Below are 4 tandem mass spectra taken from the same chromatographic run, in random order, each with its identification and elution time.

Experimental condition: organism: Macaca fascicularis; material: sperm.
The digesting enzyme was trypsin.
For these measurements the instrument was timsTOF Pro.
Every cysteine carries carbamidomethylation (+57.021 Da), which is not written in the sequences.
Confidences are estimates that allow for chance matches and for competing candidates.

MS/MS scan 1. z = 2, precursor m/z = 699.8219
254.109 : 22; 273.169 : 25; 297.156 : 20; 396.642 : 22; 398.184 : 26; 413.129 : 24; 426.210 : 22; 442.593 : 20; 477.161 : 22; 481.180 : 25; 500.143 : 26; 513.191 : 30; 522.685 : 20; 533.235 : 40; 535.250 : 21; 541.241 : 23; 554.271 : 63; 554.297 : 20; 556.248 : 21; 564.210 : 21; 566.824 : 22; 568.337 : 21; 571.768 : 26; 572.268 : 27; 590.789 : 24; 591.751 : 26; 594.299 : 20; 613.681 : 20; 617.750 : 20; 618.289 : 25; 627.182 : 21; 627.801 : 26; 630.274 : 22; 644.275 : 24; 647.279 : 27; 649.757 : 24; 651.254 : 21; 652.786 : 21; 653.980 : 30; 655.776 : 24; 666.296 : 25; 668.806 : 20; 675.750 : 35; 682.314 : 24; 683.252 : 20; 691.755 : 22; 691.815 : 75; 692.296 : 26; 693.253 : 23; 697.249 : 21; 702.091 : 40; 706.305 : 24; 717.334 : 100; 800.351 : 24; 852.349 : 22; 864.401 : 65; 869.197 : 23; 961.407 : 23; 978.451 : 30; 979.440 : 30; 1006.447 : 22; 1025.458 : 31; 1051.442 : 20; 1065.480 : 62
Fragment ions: y(3) 426.210, y(4) 554.271, y(5) 717.334, y(6) 864.401, y(7) 978.451, y(8) 1065.480, y(8)^2 533.235, y(10)^2 618.289, b(5) 535.250, b(6) 682.314, y(7)-NH3 961.407
Proposed peptides:
* YGLSNFYQNHR [0.99]
tR = 35.1 min

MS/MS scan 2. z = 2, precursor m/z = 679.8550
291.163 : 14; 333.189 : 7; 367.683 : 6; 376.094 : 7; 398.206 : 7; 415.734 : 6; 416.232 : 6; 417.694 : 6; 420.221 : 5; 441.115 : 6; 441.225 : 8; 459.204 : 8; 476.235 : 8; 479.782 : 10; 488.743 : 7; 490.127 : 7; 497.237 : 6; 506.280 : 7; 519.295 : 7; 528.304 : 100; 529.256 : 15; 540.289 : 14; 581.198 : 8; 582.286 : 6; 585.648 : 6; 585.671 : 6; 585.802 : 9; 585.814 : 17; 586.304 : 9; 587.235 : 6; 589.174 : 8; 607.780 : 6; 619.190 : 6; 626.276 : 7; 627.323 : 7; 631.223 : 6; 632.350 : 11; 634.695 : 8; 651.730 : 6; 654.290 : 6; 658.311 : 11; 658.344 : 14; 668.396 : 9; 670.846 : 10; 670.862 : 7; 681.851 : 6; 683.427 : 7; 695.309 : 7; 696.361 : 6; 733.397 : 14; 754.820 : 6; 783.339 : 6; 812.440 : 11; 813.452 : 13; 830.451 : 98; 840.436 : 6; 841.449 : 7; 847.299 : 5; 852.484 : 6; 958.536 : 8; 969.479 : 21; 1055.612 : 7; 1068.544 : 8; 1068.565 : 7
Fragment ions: y(3) 291.163, y(6) 632.350, y(7) 733.397, y(8) 830.451, y(8)^2 415.734, y(9) 958.536, y(9)^2 479.782, y(10) 1055.612, y(10)^2 528.304, y(11)^2 585.814, b(5) 529.256, b(8) 840.436, b(9) 969.479, b(10) 1068.565, y(8)-H2O 812.440, y(10)-H2O^2 519.295, b(9)-H2O^2 476.235, parent-H2O^2 670.862, y(8)^2 M+1 416.232
Proposed peptides:
* TSDPKPTIEVSGK [0.99]
tR = 8.3 min

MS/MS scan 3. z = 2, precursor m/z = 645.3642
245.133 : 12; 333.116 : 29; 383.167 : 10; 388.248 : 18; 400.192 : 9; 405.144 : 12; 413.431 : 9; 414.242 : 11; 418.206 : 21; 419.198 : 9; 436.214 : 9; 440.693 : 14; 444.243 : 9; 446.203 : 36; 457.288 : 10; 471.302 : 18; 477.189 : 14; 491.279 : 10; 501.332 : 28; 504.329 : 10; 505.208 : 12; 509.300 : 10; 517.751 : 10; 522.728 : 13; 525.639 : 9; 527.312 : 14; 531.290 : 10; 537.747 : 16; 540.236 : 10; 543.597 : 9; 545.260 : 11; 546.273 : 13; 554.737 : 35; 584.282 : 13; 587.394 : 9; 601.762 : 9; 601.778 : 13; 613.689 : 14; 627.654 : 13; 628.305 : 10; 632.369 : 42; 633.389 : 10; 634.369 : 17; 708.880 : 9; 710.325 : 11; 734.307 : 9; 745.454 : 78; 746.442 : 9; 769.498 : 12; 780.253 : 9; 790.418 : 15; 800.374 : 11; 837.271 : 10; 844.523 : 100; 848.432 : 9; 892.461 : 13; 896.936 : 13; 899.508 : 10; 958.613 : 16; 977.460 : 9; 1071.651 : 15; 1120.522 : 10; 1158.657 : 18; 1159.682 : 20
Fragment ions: y(3) 388.248, y(4) 501.332, y(5) 632.369, y(6) 745.454, y(7) 844.523, y(9) 1071.651, y(10) 1158.657, b(3) 333.116, b(4) 446.203, b(5) 545.260, a(4) 418.206
Proposed peptides:
* MSNIVLMLIQK [0.99]
tR = 69.6 min

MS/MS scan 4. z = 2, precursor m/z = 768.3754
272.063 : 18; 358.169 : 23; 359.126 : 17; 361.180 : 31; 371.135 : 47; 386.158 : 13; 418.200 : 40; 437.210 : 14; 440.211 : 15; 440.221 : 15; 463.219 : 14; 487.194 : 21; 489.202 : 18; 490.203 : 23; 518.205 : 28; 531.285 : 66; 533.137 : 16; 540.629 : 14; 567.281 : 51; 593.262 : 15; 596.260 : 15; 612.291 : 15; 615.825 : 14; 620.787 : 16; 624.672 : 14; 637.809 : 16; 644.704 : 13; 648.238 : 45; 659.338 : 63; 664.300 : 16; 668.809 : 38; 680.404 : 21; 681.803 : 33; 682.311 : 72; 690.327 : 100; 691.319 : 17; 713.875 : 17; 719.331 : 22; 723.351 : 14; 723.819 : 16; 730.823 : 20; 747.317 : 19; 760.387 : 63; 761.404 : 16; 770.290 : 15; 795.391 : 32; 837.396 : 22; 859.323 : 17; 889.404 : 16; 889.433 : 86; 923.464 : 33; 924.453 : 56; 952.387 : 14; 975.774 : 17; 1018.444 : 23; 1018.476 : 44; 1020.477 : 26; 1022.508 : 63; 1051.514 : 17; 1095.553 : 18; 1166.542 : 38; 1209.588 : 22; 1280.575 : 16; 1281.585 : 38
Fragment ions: y(4) 567.281, y(5) 682.311, y(6) 795.391, y(7) 923.464, y(8) 1051.514, y(9) 1166.542, y(10) 1280.575, y(11)^2 690.327, y(5)-H2O 664.300, y(11)-NH3^2 681.803, b(6)-NH3 596.260, b(7)-H2O 723.351, b(8)-NH3 837.396
Proposed peptides:
* GVVNN[+0.9840]QQIDWSFK [0.90]
tR = 46.4 min